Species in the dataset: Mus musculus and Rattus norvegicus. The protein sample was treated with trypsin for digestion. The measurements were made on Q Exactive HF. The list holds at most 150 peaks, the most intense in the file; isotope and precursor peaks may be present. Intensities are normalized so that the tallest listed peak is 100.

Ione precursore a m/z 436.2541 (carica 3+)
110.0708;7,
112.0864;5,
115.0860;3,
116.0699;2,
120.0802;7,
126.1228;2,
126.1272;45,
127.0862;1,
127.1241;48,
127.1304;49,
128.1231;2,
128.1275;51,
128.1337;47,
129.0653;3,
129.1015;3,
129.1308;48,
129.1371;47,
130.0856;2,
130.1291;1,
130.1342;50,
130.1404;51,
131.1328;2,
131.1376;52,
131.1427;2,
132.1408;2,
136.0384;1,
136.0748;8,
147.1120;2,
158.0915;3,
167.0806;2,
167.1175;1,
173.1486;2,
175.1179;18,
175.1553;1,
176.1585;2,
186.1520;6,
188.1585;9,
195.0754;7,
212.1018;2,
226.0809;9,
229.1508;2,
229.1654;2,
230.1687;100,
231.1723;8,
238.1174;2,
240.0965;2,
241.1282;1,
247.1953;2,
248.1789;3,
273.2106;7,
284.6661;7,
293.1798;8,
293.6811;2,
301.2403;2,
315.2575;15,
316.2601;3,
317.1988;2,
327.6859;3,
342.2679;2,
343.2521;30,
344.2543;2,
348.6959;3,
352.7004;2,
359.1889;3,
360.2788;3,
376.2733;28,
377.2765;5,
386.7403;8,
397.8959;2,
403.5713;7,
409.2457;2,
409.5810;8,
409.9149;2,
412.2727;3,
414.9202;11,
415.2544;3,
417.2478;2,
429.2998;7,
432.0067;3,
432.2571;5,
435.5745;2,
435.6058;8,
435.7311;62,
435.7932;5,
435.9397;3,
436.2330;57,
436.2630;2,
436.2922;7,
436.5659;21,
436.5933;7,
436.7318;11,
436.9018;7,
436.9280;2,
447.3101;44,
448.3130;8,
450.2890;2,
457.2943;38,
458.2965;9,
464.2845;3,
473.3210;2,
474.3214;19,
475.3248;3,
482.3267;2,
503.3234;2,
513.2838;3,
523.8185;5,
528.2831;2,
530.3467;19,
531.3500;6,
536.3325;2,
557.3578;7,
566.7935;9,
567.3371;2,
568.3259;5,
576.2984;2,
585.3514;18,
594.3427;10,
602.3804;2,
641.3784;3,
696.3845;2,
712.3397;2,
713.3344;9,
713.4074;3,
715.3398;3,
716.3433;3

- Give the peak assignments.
  y1 at 376.2733; y2 at 447.3101; y3 at 594.3427; b1 at 343.2521; b2 at 457.2943; b3 at 585.3514; b4 at 713.4074; y3-CH4SO at 530.3467; b3-H2O at 567.3371; b3-NH3 at 568.3259; b4-NH3 at 696.3845; a1 at 315.2575; a2 at 429.2998; a3 at 557.3578; precursor-CH4SO(3+) at 414.9202; intact tag at 230.1687; reporter ion at 126.1228; reporter ion at 126.1272; reporter ion at 127.1241; reporter ion at 127.1304; reporter ion at 128.1231; reporter ion at 128.1275; reporter ion at 128.1337; reporter ion at 129.1308; reporter ion at 129.1371; reporter ion at 130.1291; reporter ion at 130.1342; reporter ion at 130.1404; reporter ion at 131.1328; reporter ion at 131.1376; reporter ion at 131.1427; reporter ion iso1 at 132.1408; intact tag iso1 at 231.1723; a1 iso1 at 316.2601; b1 iso1 at 344.2543; y1 iso1 at 377.2765; precursor-CH4SO(3+) iso1 at 415.2544; y2 iso1 at 448.3130; b2 iso1 at 458.2965; y3-CH4SO iso1 at 531.3500

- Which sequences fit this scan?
  * (tmt)-LNQQM(ox)AK(tmt) (0.99)

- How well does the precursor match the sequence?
  Using the theoretical m/z of 436.2566, one obtains an error of -5.8 ppm.

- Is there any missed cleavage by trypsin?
  None were missed.

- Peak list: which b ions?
  b1, b2, b3 and b4.